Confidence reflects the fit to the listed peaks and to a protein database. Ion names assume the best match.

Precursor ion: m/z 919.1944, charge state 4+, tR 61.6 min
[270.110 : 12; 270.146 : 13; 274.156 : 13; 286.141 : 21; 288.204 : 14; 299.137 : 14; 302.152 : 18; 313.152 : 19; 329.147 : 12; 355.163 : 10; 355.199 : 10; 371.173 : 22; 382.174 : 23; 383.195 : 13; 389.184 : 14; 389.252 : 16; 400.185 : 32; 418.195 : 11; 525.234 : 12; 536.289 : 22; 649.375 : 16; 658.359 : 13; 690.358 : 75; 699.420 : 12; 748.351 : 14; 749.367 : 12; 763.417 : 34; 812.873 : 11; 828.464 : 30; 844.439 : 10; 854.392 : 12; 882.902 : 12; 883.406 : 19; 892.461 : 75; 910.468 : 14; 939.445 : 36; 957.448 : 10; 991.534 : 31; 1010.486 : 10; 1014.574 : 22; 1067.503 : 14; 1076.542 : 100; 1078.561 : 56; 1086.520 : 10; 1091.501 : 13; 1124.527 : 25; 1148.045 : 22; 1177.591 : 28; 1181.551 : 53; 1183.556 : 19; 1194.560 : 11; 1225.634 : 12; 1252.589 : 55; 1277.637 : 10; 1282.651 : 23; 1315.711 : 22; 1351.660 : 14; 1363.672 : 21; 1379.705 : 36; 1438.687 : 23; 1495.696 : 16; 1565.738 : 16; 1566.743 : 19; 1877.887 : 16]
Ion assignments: 288.204 (y2+ +LR), 389.252 (y3+ +T), 536.289 (y4+ +M(+15.99)), 649.375 (y5+ +I), 763.417 (y6+ +N), 892.461 (y7+ +E), 991.534 (y8+ +V), 1078.561 (y9+ +S), 1225.634 (y10+ +F), 1282.651 (y11+ +G), 1379.705 (y12+ +P), 690.358 (y12++), 418.195 (b5+), 1091.501 (b24++), 1148.045 (b25++ +L), 699.420 (y6-CH4SO+), 828.464 (y7-CH4SO+), 1315.711 (y12-CH4SO+), 658.359 (y12-CH4SO++), 299.137 (b4-H2O+), 400.185 (b5-H2O+), 1181.551 (b14-H2O+), 270.110 (PDG internal), 270.146 (TPA internal), 286.141 (STP internal), 302.152 (PGF internal), 313.152 (PAGS internal), 355.163 (AAPN(+0.98) internal), 355.199 (GSLP internal), 383.195 (PN(+0.98)GL internal), 389.184 (PGFS internal), 525.234 (PAGSPD internal)
Proposed peptide: SAASTPAGSPDGSLPEHHAAAPN(+0.98)GLPGFSVENIM(+15.99)TLR
Est. probability: 30%
Neutral mass: 3672.748 Da

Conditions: The sample under study is from Homo sapiens. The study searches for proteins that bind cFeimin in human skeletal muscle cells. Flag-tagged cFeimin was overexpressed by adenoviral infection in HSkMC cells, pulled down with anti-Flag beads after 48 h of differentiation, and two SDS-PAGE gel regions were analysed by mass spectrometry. Sample conditions: strain: HSkMC; material: skeletal muscle cells; genotype: overexpression of Flag-tagged cFeimin; treatment: adenoviral infection; bait Flag-cFeimin; time: 48 h differentiation; extract: anti-Flag (DYKDDDK) agarose pull-down; fraction: gel region 50-75 kDa. Digestion was done with trypsin. Acquisition: HCD on Orbitrap Fusion.